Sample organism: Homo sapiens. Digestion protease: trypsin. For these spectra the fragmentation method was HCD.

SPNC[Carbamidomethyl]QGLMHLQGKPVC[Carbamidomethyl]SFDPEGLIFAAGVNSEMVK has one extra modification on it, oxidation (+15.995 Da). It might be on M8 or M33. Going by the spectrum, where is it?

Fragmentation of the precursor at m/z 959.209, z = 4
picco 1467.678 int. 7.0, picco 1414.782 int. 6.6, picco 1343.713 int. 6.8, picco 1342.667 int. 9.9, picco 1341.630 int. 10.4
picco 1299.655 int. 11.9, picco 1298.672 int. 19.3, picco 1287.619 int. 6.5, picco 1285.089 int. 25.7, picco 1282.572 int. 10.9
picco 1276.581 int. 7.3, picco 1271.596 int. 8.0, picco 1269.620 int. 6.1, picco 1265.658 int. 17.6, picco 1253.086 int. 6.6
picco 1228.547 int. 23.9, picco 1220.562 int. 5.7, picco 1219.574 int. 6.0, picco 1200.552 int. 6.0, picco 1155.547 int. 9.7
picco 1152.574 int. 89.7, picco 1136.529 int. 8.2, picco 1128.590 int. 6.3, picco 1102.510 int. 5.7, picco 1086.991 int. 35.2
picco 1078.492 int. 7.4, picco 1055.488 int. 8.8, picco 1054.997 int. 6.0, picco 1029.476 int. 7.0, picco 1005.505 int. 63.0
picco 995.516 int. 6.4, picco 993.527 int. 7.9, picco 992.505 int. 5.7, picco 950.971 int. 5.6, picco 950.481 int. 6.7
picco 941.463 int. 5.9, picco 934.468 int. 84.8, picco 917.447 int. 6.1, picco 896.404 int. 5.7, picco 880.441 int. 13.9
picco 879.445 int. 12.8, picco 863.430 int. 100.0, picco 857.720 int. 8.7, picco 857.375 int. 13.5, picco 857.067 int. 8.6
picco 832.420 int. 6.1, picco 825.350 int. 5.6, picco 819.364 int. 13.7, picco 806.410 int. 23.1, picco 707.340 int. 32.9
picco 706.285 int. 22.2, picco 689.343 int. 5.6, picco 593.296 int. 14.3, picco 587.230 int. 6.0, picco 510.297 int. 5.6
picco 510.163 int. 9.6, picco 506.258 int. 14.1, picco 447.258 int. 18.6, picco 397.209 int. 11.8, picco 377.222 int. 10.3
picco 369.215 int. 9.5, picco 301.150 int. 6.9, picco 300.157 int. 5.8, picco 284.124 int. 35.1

The fragment evidence, y8+ at 863.430, y9+ at 934.468 and y11+ at 1152.574, agrees with M8 but not with M33. The site is M8, and the peptide is written SPNC[Carbamidomethyl]QGLM[Oxidation]HLQGKPVC[Carbamidomethyl]SFDPEGLIFAAGVNSEMVK.

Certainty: near certain
Peak identities:
m/z 284.124: PEG internal
m/z 300.157: EGL internal
m/z 301.150: VNS internal
m/z 377.222: y3+
m/z 397.209: PEGL internal
m/z 510.163: C[Carbamidomethyl]SFD internal
m/z 510.297: PEGLI internal
m/z 587.230: b5+
m/z 593.296: y5+
m/z 706.285: PVC[Carbamidomethyl]SFD internal
m/z 707.340: y6+
m/z 806.410: y7+
m/z 819.364: b22+++
m/z 857.067: b23+++
m/z 863.430: y8+
m/z 880.441: y17-NH3++
m/z 917.447: y9-NH3+
m/z 934.468: y9+
m/z 1005.505: y10+
m/z 1029.476: b18++
m/z 1086.991: b19++
m/z 1152.574: y11+
m/z 1228.547: b22++
m/z 1265.658: y12+
m/z 1276.581: b23-NH3++
m/z 1282.572: b11+
m/z 1285.089: b23++
m/z 1341.630: b24++
m/z 1467.678: b13+